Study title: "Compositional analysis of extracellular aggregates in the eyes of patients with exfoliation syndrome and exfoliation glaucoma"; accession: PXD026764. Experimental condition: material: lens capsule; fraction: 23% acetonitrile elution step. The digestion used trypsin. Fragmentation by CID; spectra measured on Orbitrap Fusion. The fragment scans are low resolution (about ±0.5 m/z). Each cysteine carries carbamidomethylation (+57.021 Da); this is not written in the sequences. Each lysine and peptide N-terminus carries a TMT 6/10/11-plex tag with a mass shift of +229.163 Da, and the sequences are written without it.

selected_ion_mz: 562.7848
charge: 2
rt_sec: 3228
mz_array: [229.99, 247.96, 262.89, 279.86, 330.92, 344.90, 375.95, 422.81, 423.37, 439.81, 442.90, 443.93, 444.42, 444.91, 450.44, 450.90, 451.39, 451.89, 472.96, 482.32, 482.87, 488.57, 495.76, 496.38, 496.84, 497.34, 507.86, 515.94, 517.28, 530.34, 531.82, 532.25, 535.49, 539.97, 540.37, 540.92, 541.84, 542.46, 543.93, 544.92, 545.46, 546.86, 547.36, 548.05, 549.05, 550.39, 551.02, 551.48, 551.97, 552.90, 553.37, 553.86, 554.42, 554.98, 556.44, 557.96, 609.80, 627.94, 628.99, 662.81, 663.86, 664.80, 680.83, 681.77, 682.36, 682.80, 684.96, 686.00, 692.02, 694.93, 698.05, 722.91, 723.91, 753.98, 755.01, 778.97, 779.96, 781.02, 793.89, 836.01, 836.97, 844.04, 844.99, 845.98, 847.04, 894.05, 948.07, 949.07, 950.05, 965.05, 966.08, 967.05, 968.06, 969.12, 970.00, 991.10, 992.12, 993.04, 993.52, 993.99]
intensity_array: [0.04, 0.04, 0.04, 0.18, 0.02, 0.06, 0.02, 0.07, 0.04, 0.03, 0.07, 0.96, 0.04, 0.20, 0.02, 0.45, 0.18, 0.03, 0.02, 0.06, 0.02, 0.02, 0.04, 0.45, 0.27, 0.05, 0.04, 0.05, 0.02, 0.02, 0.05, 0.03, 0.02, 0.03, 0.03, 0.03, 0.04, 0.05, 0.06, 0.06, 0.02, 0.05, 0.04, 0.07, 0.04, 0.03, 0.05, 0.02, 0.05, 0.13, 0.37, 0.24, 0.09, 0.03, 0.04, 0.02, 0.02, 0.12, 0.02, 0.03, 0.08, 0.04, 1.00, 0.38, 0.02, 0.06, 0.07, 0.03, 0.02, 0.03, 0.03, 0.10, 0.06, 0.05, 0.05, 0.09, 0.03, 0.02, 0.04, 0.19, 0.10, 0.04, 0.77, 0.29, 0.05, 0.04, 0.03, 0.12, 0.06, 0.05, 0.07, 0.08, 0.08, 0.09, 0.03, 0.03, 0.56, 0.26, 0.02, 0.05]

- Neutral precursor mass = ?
  The m/z less the proton mass (1.00728), all multiplied by 2, is 1123.555 Da.

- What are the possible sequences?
  TLPSGCFN (highly likely, 95%)

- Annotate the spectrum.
  279.86 y2; 439.81 y3; 496.84 y4; 680.83 y6; 330.92 b1; 443.93 b2; 540.92 b3; 627.94 b4; 844.99 b6; 992.12 b7; 553.37 precursor-H2O++; 628.99 b4 13C; 681.77 y6 13C; 845.98 b6 13C; 993.04 b7 13C

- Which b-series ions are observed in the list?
  b1, b2, b3, b4, b6 and b7.

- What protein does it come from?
  Laminin subunit gamma-1 (LAMC1, P11047), residues 1595 to 1602.